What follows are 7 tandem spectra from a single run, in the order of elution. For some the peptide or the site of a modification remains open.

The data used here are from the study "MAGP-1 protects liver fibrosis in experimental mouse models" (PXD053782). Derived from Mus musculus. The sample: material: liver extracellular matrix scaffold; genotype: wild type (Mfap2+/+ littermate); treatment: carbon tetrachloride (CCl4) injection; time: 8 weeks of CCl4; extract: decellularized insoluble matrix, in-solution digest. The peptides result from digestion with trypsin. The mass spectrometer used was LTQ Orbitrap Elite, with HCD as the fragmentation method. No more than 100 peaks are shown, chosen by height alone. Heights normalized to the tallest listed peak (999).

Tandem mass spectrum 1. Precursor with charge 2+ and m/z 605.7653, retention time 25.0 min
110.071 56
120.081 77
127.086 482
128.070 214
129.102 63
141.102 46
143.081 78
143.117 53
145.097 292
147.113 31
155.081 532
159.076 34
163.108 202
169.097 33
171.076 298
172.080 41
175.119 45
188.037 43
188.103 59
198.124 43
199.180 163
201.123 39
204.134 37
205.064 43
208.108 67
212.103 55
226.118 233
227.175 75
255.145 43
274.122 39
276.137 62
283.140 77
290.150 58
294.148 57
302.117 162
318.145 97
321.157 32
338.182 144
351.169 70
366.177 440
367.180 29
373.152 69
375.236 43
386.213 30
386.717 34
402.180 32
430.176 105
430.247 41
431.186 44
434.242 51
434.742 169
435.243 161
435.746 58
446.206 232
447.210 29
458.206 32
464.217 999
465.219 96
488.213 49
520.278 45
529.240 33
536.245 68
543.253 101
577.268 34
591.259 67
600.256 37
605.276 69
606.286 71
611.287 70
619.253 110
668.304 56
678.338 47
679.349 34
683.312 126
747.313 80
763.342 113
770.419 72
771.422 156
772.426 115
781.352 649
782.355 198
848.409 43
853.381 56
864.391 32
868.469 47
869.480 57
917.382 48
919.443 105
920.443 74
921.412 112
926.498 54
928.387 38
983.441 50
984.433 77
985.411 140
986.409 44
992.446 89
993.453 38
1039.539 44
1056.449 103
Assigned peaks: 147.113 y_1, 294.148 y_2, 351.169 y_3, 464.217 y_4, 611.287 y_5, 668.304 y_6, 781.352 y_7, 928.387 y_8, 985.411 y_9, 1056.449 y_10, 155.081 b_2, 226.118 b_3, 283.140 b_4, 430.176 b_5, 747.313 b_8, 917.382 b_10, 129.102 y_1-H2O, 276.137 y_2-H2O, 446.206 y_4-H2O, 864.391 y_8-CH4SO, 921.412 y_9-CH4SO, 992.446 y_10-CH4SO, 208.108 b_3-H2O, 366.177 b_5-CH4SO, 536.245 b_7-CH4SO, 683.312 b_8-CH4SO, 853.381 b_10-CH4SO, 127.086 a_2, 198.124 a_3, 255.145 a_4, 402.180 a_5, 141.102 internal-PA-CO, 143.081 internal-P[+15.9949]G-CO, 169.097 internal-PA, 171.076 internal-P[+15.9949]G, 205.064 internal-GM[+15.9949], 318.145 internal-P[+15.9949]GF, 373.152 internal-PAGM[+15.9949], 488.213 internal-P[+15.9949]GFP[+15.9949]G, 120.081 immonium F, 172.080 internal-P[+15.9949]G isotope, 367.180 b_5-CH4SO isotope, 447.210 y_4-H2O isotope, 465.219 y_4 isotope, 782.355 y_7 isotope, 986.409 y_9 isotope, 993.453 y_10-CH4SO isotope
Peptide call: GPAGM[+15.9949]P[+15.9949]GFP[+15.9949]GM[+15.9949]K (leaning)

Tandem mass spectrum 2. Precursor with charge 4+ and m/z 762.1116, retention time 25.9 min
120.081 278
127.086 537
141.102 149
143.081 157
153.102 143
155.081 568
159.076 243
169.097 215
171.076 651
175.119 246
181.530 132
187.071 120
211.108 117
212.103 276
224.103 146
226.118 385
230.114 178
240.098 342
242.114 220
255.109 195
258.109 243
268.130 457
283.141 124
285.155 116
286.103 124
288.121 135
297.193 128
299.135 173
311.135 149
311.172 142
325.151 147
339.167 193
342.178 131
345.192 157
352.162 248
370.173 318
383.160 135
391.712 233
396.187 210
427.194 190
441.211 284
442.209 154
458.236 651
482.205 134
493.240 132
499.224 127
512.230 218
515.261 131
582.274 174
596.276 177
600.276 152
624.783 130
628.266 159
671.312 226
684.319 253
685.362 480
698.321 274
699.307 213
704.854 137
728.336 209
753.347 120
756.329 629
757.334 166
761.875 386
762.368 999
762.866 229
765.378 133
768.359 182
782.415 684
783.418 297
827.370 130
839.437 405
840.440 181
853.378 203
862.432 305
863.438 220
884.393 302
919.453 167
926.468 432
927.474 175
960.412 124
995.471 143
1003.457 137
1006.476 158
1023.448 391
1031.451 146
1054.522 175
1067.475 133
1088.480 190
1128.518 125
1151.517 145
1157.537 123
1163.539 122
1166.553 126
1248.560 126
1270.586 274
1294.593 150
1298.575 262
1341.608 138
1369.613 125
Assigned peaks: 175.119 y_1, 458.236 y_4, 685.362 y_7, 782.415 y_8, 391.712 y_8++, 839.437 y_9, 926.468 y_10, 1054.522 y_12, 765.378 y_27+++, 155.081 b_2, 242.114 b_3, 299.135 b_4, 370.173 b_5, 768.359 b_18++, 1294.593 b_32++, 441.211 y_4-NH3, 224.103 b_3-H2O, 352.162 b_5-H2O, 127.086 a_2, 342.178 a_5, 212.103 internal-GPG, 240.098 internal-GEA-H2O, 258.109 internal-GEA, 268.130 internal-P[+15.9949]GP, 285.155 internal-GAVG, 339.167 internal-AP[+15.9949]GP, 783.418 y_8 isotope, 840.440 y_9 isotope, 927.474 y_10 isotope
Peptide call: GPSGAP[+15.9949]GPDGNKGEAGAVGAP[+15.9949]GSAGASGPGGLPGER (doubtful)

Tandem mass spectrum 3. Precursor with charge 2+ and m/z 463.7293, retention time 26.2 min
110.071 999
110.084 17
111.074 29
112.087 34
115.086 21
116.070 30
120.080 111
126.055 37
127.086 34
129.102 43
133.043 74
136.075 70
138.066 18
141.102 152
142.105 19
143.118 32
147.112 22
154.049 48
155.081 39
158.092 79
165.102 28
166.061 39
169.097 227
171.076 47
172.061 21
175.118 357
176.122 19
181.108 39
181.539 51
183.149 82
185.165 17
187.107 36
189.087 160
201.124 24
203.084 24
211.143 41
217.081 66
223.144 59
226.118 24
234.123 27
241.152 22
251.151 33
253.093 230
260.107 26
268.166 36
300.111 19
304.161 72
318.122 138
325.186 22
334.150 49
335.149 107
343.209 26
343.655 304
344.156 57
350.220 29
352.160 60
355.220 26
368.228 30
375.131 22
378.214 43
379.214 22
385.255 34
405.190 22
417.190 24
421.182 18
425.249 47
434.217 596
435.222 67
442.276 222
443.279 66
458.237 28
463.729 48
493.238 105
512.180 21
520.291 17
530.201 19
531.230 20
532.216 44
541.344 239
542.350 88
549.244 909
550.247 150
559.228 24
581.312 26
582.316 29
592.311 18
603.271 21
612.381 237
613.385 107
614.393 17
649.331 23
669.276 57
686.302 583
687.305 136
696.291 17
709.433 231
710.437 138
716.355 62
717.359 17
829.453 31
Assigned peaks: 175.118 y_1, 335.149 y_2, 434.217 y_3, 549.244 y_4, 686.302 y_5, 343.655 y_5++, 241.152 b_2, 378.214 b_3, 493.238 b_4, 592.311 b_5, 158.092 y_1-NH3, 318.122 y_2-NH3, 417.190 y_3-NH3, 531.230 y_4-H2O, 532.216 y_4-NH3, 669.276 y_5-NH3, 223.144 b_2-H2O, 350.220 a_3, 463.729 parent++, 251.151 internal-IH, 253.093 internal-HD, 260.107 internal-VC[+57.0215], 352.160 internal-HDV, 375.131 internal-DVC[+57.0215], 110.071 immonium H, 112.087 immonium R-NH3, 133.043 immonium C(cam), 111.074 immonium H isotope, 176.122 y_1 isotope, 344.156 y_5++ isotope, 379.214 b_3 isotope, 435.222 y_3 isotope, 550.247 y_4 isotope, 687.305 y_5 isotope
Peptide call: [+27.9949]-VIHDVC[+57.0215]R (fairly confident)

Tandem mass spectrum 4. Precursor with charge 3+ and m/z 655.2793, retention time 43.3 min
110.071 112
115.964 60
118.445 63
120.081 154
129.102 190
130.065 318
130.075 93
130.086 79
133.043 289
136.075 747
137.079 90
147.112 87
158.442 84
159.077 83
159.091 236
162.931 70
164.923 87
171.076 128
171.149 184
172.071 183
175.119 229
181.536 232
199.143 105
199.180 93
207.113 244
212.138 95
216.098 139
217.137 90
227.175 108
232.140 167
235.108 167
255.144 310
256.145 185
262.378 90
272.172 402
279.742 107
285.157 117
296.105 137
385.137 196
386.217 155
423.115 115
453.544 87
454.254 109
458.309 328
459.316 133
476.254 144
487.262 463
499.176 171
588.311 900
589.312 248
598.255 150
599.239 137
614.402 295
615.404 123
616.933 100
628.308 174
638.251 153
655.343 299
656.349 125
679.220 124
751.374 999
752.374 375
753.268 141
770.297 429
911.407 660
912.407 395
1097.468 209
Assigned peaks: 175.119 y_1, 272.172 y_2, 386.217 y_3, 487.262 y_4, 588.311 y_5, 751.374 y_6, 911.407 y_7, 499.176 b_5, 770.297 b_8, 255.144 y_2-NH3, 753.268 b_8-NH3, 216.098 internal-TN, 385.137 internal-PDGD, 133.043 immonium C(cam), 136.075 immonium Y, 159.091 immonium W, 137.079 immonium Y isotope, 589.312 y_5 isotope, 752.374 y_6 isotope, 912.407 y_7 isotope
Peptide call: NPDGDVN[+0.9840]GPWC[+57.0215]YTTNPR (leaning) or N[+0.9840]PDGDVNGPWC[+57.0215]YTTNPR (doubtful)
Localization is not certain.

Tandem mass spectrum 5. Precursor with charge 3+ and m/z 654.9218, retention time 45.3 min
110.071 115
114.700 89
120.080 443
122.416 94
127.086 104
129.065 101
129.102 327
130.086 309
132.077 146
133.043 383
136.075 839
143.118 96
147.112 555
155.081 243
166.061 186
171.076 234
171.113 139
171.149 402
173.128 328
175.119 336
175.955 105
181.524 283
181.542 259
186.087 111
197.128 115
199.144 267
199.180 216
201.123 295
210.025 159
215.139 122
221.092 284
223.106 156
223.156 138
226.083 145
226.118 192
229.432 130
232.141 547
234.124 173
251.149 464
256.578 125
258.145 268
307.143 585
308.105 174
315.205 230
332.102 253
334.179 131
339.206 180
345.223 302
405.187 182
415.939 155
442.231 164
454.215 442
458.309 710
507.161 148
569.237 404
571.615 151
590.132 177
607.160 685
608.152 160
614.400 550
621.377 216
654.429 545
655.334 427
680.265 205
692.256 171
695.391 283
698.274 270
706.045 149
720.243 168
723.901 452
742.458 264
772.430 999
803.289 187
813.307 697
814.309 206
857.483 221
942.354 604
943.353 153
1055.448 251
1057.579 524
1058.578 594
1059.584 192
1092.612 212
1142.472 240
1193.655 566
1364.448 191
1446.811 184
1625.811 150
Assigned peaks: 147.112 y_1, 307.143 y_2, 454.215 y_3, 569.237 y_4, 698.274 y_5, 813.307 y_6, 942.354 y_7, 1055.448 y_8, 1142.472 y_9, 332.102 b_3, 607.160 b_5, 720.243 b_6, 129.102 y_1-H2O, 130.086 y_1-NH3, 680.265 y_5-H2O, 590.132 b_5-NH3, 803.289 b_7-H2O, 133.043 a_1, 120.080 immonium F, 814.309 y_6 isotope, 943.353 y_7 isotope
Peptide call: C[+57.0215]GNC[+57.0215]N[+0.9840]LTSLEDEDFC[+57.0215]K (fairly confident) or C[+57.0215]GN[+0.9840]C[+57.0215]NLTSLEDEDFC[+57.0215]K (doubtful)

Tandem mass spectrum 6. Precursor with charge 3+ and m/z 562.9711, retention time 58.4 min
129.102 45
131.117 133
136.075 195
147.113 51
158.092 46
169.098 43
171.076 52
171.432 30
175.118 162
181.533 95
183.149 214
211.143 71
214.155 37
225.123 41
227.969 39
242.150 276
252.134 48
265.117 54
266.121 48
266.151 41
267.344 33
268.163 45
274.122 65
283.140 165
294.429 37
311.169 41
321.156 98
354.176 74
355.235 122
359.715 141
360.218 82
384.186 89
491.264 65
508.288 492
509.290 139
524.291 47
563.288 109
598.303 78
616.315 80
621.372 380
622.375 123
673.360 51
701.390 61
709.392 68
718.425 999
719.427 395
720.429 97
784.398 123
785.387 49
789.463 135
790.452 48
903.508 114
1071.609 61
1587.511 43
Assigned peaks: 175.118 y_1, 508.288 y_4, 621.372 y_5, 718.425 y_6, 359.715 y_6++, 789.463 y_7, 903.508 y_8, 1071.609 y_10, 242.150 b_2, 355.235 b_3, 616.315 b_5, 784.398 b_7, 158.092 y_1-NH3, 321.156 y_2-NH3, 491.264 y_4-NH3, 701.390 y_6-NH3, 225.123 b_2-NH3, 598.303 b_5-H2O, 214.155 a_2, 169.098 internal-PA, 183.149 internal-PI-CO, 211.143 internal-PI, 268.163 internal-PIG, 274.122 internal-LC[+57.0215], 283.140 internal-PAN, 354.176 internal-PANA, 384.186 internal-TPAN, 136.075 immonium Y, 360.218 y_6++ isotope, 509.290 y_4 isotope, 622.375 y_5 isotope, 719.427 y_6 isotope, 720.429 y_6 2nd isotope
Peptide call: LQLC[+57.0215]TPANAPIGLYR (confident)

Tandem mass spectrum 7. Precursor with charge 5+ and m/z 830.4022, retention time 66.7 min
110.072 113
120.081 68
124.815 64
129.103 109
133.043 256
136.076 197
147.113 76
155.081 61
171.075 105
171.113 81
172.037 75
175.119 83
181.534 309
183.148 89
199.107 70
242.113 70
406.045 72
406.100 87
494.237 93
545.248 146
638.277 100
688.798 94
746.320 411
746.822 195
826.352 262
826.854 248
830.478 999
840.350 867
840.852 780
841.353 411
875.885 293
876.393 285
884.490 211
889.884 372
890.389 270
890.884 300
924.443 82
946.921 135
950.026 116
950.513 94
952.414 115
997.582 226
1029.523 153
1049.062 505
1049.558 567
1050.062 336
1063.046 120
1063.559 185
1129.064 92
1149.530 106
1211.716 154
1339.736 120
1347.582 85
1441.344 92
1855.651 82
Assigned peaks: no ion series assigned
Peptide call: no reliable match